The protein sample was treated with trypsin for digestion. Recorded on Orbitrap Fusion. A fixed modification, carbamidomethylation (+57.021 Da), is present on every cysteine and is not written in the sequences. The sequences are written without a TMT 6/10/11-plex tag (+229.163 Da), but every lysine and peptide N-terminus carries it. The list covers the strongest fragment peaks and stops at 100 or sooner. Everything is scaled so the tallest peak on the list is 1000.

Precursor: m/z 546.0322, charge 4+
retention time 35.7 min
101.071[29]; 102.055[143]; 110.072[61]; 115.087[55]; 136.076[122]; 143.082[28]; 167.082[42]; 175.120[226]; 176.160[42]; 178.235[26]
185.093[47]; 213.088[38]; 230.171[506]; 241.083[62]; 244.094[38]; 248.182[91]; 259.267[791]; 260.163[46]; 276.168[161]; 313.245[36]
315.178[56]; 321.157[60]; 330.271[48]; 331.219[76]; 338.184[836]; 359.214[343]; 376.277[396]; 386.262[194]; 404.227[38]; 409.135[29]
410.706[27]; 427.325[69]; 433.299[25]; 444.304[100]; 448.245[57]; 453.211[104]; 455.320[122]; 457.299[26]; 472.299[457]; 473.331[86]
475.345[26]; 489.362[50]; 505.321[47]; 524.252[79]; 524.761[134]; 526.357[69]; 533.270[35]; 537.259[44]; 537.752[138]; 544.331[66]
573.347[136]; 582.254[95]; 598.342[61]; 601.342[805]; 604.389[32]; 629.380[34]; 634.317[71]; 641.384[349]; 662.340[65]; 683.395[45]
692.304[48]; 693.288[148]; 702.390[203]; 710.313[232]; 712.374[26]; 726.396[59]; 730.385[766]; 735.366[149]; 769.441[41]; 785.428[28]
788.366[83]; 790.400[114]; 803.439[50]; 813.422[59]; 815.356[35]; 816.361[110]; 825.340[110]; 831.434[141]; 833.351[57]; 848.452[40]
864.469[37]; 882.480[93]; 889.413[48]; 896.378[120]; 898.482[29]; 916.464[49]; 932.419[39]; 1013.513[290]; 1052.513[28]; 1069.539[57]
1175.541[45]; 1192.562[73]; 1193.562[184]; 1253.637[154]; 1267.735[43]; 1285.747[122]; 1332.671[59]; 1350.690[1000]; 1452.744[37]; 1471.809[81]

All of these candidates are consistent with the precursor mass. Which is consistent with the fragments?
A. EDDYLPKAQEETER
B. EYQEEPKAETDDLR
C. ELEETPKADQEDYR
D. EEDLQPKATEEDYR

Answer C: ELEETPKADQEDYR. The number of matched b and y ions is 2 for A, 2 for B, 16 for C and 5 for D.

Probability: 0.99
Interpreted peaks: [(1350.690, "y9"), (338.184, "y2"), (601.342, "b3"), (730.385, "b4"), (230.171, "cleaved tag"), (472.299, "b2"), (641.384, "int PKAD"), (359.214, "b1"), (710.313, "y5"), (175.120, "y1"), (702.390, "a4"), (1253.637, "y8"), (693.288, "y5-NH3"), (102.055, "imm. E"), (831.434, "b5"), (573.347, "a3"), (1285.747, "b7"), (455.320, "int PK"), (136.076, "imm. Y"), (896.378, "y7"), (825.340, "y6"), (453.211, "y3"), (444.304, "a2"), (582.254, "y4"), (1471.809, "b9"), (331.219, "a1"), (526.357, "int PKA"), (427.325, "int PK-CO"), (544.331, "int KAD"), (321.157, "y2-NH3"), (813.422, "b5-H2O"), (1332.671, "y9-H2O"), (803.439, "a5"), (692.304, "y5-H2O"), (1267.735, "b7-H2O"), (769.441, "int PKADQ"), (244.094, "int DQ"), (101.071, "imm. Q"), (898.482, "int PKADQE"), (712.374, "b4-H2O")]